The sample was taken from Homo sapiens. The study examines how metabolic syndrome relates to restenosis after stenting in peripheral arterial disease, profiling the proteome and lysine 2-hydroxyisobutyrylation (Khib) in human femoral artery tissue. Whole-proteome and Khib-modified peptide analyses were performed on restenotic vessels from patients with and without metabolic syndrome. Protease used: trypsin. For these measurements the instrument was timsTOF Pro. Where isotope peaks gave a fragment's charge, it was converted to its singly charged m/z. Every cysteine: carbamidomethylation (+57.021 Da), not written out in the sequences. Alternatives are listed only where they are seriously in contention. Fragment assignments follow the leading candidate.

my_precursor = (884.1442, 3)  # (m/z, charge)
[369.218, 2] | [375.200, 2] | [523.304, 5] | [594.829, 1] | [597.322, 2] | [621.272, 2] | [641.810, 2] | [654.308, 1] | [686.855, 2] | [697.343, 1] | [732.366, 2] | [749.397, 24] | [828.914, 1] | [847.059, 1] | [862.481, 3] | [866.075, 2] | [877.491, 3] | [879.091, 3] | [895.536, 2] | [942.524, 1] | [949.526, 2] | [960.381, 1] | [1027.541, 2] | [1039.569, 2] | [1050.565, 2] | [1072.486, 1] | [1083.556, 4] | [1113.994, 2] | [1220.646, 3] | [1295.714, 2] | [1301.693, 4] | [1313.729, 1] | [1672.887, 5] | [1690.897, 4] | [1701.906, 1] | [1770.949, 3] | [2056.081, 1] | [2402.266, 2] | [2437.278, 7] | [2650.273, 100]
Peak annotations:
369.218 → y3
523.304 → y5
749.397 → y7
375.200 → y7++
862.481 → y8
949.526 → y9
1050.565 → y10
1027.541 → y21++
1313.729 → b14
1701.906 → b18
732.366 → y7-NH3
1295.714 → b14-H2O
1770.949 → b19-H2O
942.524 → b20-H2O++
First choice: VLPSSLPGHAPGLSLSSTSLPEPGPPR
Posterior probability: 0.90
Modifications: none
Elemental formula: C118H192N32O37
Calculated monoisotopic mass: 2649.4126 Da
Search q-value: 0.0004
Protein: Synaptopodin (SYNPO, Q8N3V7)
Residues: 203-229
Residues whose order the peaks leave open: V1-L6, P7-S14, L15-S17, P21-E22, P23-G24, P25-R27